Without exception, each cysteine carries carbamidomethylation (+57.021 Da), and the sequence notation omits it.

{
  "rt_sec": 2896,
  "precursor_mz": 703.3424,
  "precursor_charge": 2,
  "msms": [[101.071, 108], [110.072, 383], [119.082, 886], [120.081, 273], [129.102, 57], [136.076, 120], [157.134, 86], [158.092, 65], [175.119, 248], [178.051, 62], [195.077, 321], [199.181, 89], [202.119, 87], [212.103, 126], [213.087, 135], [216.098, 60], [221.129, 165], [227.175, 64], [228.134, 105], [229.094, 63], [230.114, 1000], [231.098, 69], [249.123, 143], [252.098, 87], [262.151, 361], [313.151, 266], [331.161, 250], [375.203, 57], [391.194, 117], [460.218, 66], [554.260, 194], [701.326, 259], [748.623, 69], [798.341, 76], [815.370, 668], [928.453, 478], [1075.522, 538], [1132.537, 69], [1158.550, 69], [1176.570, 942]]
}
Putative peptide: TQTFLNFYESR (confidence 99%)
Modified residues: none; Molecular formula: C64H92N16O20; Error: +2.0 ppm; Share of listed intensity explained: 75%; Bonds covered: 9 of 10; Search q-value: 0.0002
Explained peaks: y1+ +R 175.119; y2+ +S 262.151; y3+ +E 391.194; y4+ +Y 554.260; y5+ +F 701.326; y6+ +N 815.370; y7+ +L 928.453; y8+ +F 1075.522; y9+ +T 1176.570; b2+ +TQ 230.114; b3+ +T 331.161; y1-NH3+ 158.092; y6-NH3+ 798.341; y9-H2O+ 1158.550; b2-H2O+ 212.103; b2-NH3+ 213.087; b3-H2O+ 313.151; b4-H2O+ 460.218; a2+ 202.119; internal TF-CO 221.129; internal LN 228.134; internal TF 249.123; internal FLN 375.203; imm(Q) 101.071; imm(F) 120.081; imm(Y) 136.076

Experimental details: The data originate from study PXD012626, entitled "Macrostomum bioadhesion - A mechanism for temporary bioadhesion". The material is from Macrostomum lignano. Sample conditions: strain: DV1; material: tail tissue; extract: deglycosylated. The peptides result from digestion with trypsin. Measured on Q Exactive (HCD).